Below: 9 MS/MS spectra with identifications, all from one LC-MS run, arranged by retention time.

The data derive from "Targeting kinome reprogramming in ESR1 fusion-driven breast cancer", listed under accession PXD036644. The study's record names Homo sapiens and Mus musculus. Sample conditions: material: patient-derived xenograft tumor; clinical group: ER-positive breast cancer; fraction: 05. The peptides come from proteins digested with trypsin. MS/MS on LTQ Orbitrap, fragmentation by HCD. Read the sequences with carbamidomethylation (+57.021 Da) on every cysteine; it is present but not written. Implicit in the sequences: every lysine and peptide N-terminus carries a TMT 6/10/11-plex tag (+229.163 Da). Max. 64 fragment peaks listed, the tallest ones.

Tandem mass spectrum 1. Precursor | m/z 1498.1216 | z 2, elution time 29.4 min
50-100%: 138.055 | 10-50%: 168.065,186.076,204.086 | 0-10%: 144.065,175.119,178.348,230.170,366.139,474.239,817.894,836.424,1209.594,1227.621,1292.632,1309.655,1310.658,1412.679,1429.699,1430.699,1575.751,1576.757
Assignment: EDYNSTLR, glycosylated (about 1769 Da of glycan, composition uncertain) (fairly high, 90%)
Assigned peaks: 138.055 ox HexNAc fragment, 144.065 ox HexNAc fragment, 168.065 ox HexNAc-2H2O, 175.119 y1, 186.076 ox HexNAc-H2O, 204.086 ox HexNAc, 230.170 whole tag, 366.139 ox HexHexNAc, 474.239 b2, 1429.699 Y1, 1575.751 Y1+Fuc

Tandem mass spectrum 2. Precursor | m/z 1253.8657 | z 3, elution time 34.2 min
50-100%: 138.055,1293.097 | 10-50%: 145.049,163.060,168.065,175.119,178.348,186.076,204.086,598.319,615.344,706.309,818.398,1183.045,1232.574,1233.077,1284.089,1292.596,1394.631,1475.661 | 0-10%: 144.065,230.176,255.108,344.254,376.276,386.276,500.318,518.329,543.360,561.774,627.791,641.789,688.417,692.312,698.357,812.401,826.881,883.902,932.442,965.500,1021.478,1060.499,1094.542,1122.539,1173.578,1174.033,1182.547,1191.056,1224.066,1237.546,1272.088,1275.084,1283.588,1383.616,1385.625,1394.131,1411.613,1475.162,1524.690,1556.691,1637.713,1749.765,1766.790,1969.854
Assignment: RNDAGSYECEIQNPASAN(+1378.48)R (fairly high, 90%)
Assigned peaks: 138.055 ox HexNAc fragment, 144.065 ox HexNAc fragment, 168.065 ox HexNAc-2H2O, 175.119 y1, 186.076 ox HexNAc-H2O, 204.086 ox HexNAc, 386.276 b1, 500.318 b2, 561.774 b8 2+, 598.319 b3-NH3, 615.344 b3, 641.789 b9 2+, 706.309 b10 2+, 826.881 b12 2+, 883.902 b13 2+, 932.442 b14 2+, 1094.542 a8, 1122.539 b8, 1191.056 Y0 2+, 1292.596 Y1 2+, 1293.097 Y1 2+ isotope, 1383.616 a10, 1394.131 Y2 2+, 1394.631 Y2 2+ isotope, 1411.613 b10, 1475.162 Y3 2+, 1475.661 Y3 2+ isotope, 1524.690 b11, 1749.765 b13-NH3, 1766.790 b13

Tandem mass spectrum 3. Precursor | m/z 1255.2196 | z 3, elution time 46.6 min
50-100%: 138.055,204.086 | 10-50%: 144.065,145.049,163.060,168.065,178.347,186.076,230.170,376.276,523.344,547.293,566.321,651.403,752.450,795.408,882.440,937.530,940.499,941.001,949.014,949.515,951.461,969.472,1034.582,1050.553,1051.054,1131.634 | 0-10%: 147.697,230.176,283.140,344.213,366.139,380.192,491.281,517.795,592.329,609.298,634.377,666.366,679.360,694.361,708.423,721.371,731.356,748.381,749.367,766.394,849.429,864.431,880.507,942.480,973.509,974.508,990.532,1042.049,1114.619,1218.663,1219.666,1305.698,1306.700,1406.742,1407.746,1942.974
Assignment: N(+1864.63)FTSSPPGQTQFK as its M+2 isotope (fairly high, 90%)
Assigned peaks: 138.055 ox HexNAc fragment, 144.065 ox HexNAc fragment, 168.065 ox HexNAc-2H2O, 186.076 ox HexNAc-H2O, 204.086 ox HexNAc, 230.170 whole tag, 283.140 int PGQ, 344.213 b1, 366.139 ox HexHexNAc, 376.276 y1, 380.192 int PPGQ, 491.281 b2, 517.795 y7 2+, 523.344 y2, 566.321 y8 2+, 592.329 b3, 609.298 int PPGQTQ, 634.377 y3-NH3, 651.403 y3, 679.360 b4, 748.381 b5-H2O, 749.367 b5-NH3, 752.450 y4, 766.394 b5, 880.507 y5, 937.530 y6, 942.480 b7-H2O, 949.014 Y0 2+, 949.515 Y0 2+ isotope, 1034.582 y7, 1050.553 Y1 2+, 1051.054 Y1 2+ isotope, 1114.619 y8-NH3, 1131.634 y8, 1218.663 y9, 1219.666 y9 isotope, 1305.698 y10, 1306.700 y10 isotope, 1406.742 y11, 1407.746 y11 isotope

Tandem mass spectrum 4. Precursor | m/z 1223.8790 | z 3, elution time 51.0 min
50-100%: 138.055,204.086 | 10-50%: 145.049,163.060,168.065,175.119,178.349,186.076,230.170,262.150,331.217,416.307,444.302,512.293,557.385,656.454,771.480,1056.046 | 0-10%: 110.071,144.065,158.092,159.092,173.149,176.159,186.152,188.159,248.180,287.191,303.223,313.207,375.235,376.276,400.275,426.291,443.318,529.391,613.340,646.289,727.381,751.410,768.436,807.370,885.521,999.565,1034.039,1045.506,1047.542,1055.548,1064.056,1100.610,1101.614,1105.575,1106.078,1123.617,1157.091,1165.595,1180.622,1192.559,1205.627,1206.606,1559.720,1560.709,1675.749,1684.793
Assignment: TILVDNNTWNNTHISR, glycosylated (about 1541 Da of glycan, composition uncertain), taking the precursor as the M+2 isotope peak (fairly high, 90%)
Assigned peaks: 110.071 Imm-H, 138.055 ox HexNAc fragment, 144.065 ox HexNAc fragment, 158.092 y1-NH3, 159.092 Imm-W, 168.065 ox HexNAc-2H2O, 175.119 y1, 186.076 ox HexNAc-H2O, 204.086 ox HexNAc, 230.170 whole tag, 262.150 y2, 303.223 a1, 331.217 b1, 375.235 y3, 416.307 a2, 426.291 b2-H2O, 444.302 b2, 512.293 y4, 529.391 a3, 557.385 b3, 613.340 y5, 656.454 b4, 727.381 y6, 771.480 b5, 885.521 b6, 999.565 b7, 1064.056 Y0 2+, 1100.610 b8, 1101.614 b8 isotope, 1165.595 Y1 2+

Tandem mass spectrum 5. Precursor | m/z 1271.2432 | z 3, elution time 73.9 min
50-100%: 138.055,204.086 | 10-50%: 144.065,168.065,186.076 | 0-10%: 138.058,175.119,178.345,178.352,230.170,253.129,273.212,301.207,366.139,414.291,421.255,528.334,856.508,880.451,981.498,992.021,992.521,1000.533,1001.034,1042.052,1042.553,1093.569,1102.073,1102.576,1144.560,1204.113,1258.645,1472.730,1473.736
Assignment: ALNGSALYTGSSLDFVR carrying about 1810 Da of N-glycan of unsettled composition, taking the precursor as the M+2 isotope peak (fairly high, 90%)
Assigned peaks: 138.055 ox HexNAc fragment, 144.065 ox HexNAc fragment, 168.065 ox HexNAc-2H2O, 175.119 y1, 186.076 ox HexNAc-H2O, 204.086 ox HexNAc, 230.170 whole tag, 273.212 a1, 301.207 b1, 366.139 ox HexHexNAc, 414.291 b2, 421.255 y3, 528.334 b3, 856.508 b7, 880.451 y8, 981.498 y9, 1000.533 Y0 2+, 1001.034 Y0 2+ isotope, 1102.073 Y1 2+, 1102.576 Y1 2+ isotope, 1144.560 y10, 1472.730 y14, 1473.736 y14 isotope

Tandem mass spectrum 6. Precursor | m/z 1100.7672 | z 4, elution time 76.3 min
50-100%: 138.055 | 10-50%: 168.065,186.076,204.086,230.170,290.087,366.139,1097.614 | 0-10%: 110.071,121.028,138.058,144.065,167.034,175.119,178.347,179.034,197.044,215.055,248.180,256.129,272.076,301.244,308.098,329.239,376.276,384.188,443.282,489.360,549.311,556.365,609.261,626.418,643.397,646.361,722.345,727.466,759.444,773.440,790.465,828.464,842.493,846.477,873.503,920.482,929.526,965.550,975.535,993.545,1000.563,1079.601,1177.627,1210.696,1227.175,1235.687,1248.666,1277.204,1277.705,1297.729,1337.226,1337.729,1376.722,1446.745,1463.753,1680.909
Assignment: VN(+1929.67)LSFPSAQSLPASDTHLK (fairly high, 90%)
Assigned peaks: 110.071 Imm-H, 138.055 ox HexNAc fragment, 144.065 ox HexNAc fragment, 168.065 ox HexNAc-2H2O, 186.076 ox HexNAc-H2O, 204.086 ox HexNAc, 230.170 whole tag, 256.129 int PSA, 290.087 ox NeuGc-H2O, 301.244 a1, 308.098 ox NeuGc, 329.239 b1, 366.139 ox HexHexNAc, 376.276 y1, 384.188 int PSAQ, 443.282 b2, 489.360 y2, 549.311 y8 2+, 556.365 b3, 609.261 int PASDTH, 626.418 y3, 643.397 b4, 727.466 y4, 773.440 b5-NH3, 790.465 b5, 842.493 y5, 929.526 y6, 1000.563 y7, 1079.601 y8-H2O, 1097.614 y8, 1210.696 y9, 1235.687 Y0 2+, 1297.729 y10, 1337.226 Y1 2+, 1337.729 Y1 2+ isotope, 1680.909 y14

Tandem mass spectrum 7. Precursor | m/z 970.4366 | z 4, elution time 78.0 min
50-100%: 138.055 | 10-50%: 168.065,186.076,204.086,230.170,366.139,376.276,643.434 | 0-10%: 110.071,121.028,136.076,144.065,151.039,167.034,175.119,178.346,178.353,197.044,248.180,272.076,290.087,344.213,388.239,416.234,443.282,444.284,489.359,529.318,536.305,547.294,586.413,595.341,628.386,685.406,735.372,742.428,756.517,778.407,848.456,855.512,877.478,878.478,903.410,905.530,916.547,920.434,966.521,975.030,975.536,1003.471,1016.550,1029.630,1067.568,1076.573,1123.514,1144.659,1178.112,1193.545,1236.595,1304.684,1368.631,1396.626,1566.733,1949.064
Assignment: N(+1929.67)STLCDLCIGPLK (fairly high, 90%)
Assigned peaks: 138.055 ox HexNAc fragment, 144.065 ox HexNAc fragment, 168.065 ox HexNAc-2H2O, 186.076 ox HexNAc-H2O, 204.086 ox HexNAc, 230.170 whole tag, 290.087 ox NeuGc-H2O, 344.213 b1, 366.139 ox HexHexNAc, 376.276 y1, 489.359 y2, 586.413 y3, 643.434 y4, 756.517 y5, 903.410 b6-NH3, 916.547 y6, 920.434 b6, 975.030 Y0 2+, 975.536 Y0 2+ isotope, 1029.630 y7, 1076.573 Y1 2+, 1144.659 y8, 1178.112 Y2 2+, 1193.545 b8, 1304.684 y9, 1949.064 Y0

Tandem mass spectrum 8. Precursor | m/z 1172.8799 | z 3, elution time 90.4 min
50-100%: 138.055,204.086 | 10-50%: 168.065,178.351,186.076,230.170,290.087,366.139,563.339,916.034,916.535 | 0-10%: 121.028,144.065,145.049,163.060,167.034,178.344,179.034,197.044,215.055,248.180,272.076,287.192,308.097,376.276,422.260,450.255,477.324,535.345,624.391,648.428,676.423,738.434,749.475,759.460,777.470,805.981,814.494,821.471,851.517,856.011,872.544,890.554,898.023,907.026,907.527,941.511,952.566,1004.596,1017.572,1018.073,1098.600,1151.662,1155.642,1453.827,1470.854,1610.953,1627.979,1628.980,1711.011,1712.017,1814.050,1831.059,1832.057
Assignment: GYLLTLN(+1888.65)FTK (fairly high, 90%)
Assigned peaks: 138.055 ox HexNAc fragment, 144.065 ox HexNAc fragment, 168.065 ox HexNAc-2H2O, 186.076 ox HexNAc-H2O, 204.086 ox HexNAc, 230.170 whole tag, 287.192 b1, 290.087 ox NeuGc-H2O, 308.097 ox NeuGc, 366.139 ox HexHexNAc, 376.276 y1, 422.260 a2, 450.255 b2, 477.324 y2, 535.345 a3, 563.339 b3, 624.391 y3, 648.428 a4, 676.423 b4, 738.434 y4, 749.475 a5, 759.460 b5-H2O, 777.470 b5, 814.494 Y0 2+, 851.517 y5, 872.544 b6-H2O, 890.554 b6, 916.034 Y1 2+, 916.535 Y1 2+ isotope, 952.566 y6, 1004.596 b7, 1017.572 Y2 2+, 1018.073 Y2 2+ isotope, 1098.600 Y3 2+, 1151.662 b8, 1627.979 Y0, 1628.980 Y0 isotope, 1831.059 Y1, 1832.057 Y1 isotope

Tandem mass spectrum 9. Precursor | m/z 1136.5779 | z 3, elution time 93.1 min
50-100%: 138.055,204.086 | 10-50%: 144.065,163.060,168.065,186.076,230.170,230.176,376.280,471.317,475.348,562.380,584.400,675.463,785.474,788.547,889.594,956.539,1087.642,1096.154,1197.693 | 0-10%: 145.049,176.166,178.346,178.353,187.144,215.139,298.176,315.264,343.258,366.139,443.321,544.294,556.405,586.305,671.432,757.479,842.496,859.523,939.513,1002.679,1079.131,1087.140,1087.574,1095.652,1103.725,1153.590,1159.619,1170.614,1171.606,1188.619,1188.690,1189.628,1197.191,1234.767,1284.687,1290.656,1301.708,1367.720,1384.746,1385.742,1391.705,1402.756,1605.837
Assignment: LQLSNGN(+1216.42)MTLTLLSVK as its M+1 isotope (fairly high, 90%)
Assigned peaks: 138.055 ox HexNAc fragment, 144.065 ox HexNAc fragment, 168.065 ox HexNAc-2H2O, 186.076 ox HexNAc-H2O, 187.144 int TL-CO, 204.086 ox HexNAc, 215.139 int TL, 230.170 whole tag, 315.264 a1, 343.258 b1, 366.139 ox HexHexNAc, 376.280 y1, 443.321 a2, 471.317 b2, 475.348 y2, 556.405 a3, 562.380 y3, 584.400 b3, 671.432 b4, 675.463 y4, 757.479 a5, 785.474 b5, 788.547 y5, 842.496 b6, 889.594 y6, 939.513 b7-NH3, 956.539 b7, 1002.679 y7, 1087.574 b8, 1095.652 Y0 2+, 1096.154 Y0 2+ isotope, 1103.725 y8, 1170.614 b9-H2O, 1171.606 b9-NH3, 1188.619 b9, 1189.628 b9 isotope, 1197.191 Y1 2+, 1197.693 Y1 2+ isotope, 1234.767 y9, 1284.687 b10-NH3, 1301.708 b10, 1384.746 b11-H2O, 1385.742 b11-NH3, 1402.756 b11